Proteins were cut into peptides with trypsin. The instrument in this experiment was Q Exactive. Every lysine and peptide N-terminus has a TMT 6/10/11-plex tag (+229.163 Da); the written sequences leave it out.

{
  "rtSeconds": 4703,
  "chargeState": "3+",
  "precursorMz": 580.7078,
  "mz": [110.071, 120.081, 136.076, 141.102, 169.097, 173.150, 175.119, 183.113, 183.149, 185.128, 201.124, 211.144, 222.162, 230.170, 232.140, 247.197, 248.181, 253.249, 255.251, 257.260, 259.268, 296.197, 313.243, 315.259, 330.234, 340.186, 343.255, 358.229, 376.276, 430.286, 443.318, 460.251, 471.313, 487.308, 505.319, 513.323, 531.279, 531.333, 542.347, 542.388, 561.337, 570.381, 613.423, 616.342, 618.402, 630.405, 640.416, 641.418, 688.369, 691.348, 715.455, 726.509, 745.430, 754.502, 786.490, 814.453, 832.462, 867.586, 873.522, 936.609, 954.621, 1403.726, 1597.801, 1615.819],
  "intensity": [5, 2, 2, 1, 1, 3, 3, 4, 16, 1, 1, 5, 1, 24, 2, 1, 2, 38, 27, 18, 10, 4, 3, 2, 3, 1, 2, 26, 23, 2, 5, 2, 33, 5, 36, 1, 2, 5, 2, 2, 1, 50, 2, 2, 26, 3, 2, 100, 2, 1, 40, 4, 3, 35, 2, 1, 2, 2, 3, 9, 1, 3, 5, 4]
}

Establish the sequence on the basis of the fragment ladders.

Neutral mass 1739.102 Da (precursor m/z 580.7078, 3+).

Start at 19.018 (water plus a proton) and follow the y series from the C-terminus:
y1 376.276: +357.258 = K(+229.16)
y2 505.319: +129.043 = E
y3 618.402: +113.083 = L/I
y4 715.455: +97.053 = P
y5 786.490: +71.035 = A
y6 873.522: +87.032 = S
Mass difference, last y ion to MH+: 866.59 = unidentified residues

In the b series, reading runs from the N-terminus and begins at a proton (1.007):
b1 358.229: +357.222 = Q with the terminal +229.16
b2 471.313: +113.084 = L/I
b3 570.381: +99.068 = V
b4 641.418: +71.037 = A
b5 754.502: +113.084 = L/I
b6 867.586: +113.084 = L/I
b7 954.621: +87.035 = S

Spectrum assigned to QIVALLSAPLEK (calc. 1739.096 Da). The steps do not tell L from I, so the letters chosen there are not shown by the ladders.

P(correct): 99%
Annotated peaks:
641.418	b4
570.381	b3
715.455	y4
505.319	y2
754.502	b5
471.313	b2
358.229	b1
618.402	y3
230.170	tag ion
376.276	y1
183.149	internal PL-CO
936.609	b7-H2O
211.144	internal PL
443.318	a2
487.308	y2-H2O
726.509	a5
183.113	internal LS-H2O
330.234	a1
873.522	y6
613.423	a4
867.586	b6
786.490	y5
542.388	a3
185.128	internal AL
141.102	internal AP-CO
201.124	internal LS
340.186	internal PLE
954.621	b7
169.097	internal AP